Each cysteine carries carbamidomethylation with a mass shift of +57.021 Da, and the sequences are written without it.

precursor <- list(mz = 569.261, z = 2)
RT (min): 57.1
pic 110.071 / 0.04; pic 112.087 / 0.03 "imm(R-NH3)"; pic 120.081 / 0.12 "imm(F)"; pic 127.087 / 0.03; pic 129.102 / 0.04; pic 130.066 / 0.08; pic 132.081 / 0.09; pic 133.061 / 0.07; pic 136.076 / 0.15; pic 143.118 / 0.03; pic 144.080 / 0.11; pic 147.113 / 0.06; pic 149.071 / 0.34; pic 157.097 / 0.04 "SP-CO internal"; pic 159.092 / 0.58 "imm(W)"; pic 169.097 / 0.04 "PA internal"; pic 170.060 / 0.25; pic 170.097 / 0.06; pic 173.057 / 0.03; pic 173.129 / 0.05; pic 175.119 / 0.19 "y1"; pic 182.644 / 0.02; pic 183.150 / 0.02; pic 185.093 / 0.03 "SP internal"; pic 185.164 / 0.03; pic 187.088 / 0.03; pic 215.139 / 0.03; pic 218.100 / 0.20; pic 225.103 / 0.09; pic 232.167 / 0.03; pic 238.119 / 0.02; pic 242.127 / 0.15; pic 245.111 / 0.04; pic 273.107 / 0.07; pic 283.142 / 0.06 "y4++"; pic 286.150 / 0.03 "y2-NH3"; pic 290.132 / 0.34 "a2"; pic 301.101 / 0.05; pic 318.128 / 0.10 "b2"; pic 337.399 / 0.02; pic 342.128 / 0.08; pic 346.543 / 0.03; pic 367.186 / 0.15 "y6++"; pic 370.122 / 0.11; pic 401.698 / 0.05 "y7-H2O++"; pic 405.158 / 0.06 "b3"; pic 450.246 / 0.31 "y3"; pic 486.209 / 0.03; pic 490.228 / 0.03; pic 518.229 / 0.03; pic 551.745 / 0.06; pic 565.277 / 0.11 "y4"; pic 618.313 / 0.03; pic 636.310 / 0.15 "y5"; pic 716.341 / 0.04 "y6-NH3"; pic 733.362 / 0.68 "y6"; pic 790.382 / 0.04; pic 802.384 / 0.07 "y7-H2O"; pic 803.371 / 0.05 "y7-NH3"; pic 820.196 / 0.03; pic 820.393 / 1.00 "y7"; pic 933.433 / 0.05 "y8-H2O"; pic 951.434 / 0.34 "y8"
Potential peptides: {"WMSPADFQR": "99%"}
Molecular formula: C51H72N14O14S
Matched intensity: 63%
Bonds covered: 7 of 8
Source protein: Phosphoenolpyruvate carboxykinase [GTP], mitochondrial (PCK2, Q16822)

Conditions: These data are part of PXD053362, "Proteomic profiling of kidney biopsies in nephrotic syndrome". Organism: Homo sapiens. Conditions of this sample: material: laser-microdissected kidney biopsy tissue (FFPE); clinical group: idiopathic nephrotic syndrome. Digestion enzyme: trypsin. Spectra were recorded on Orbitrap Exploris 480 using HCD fragmentation.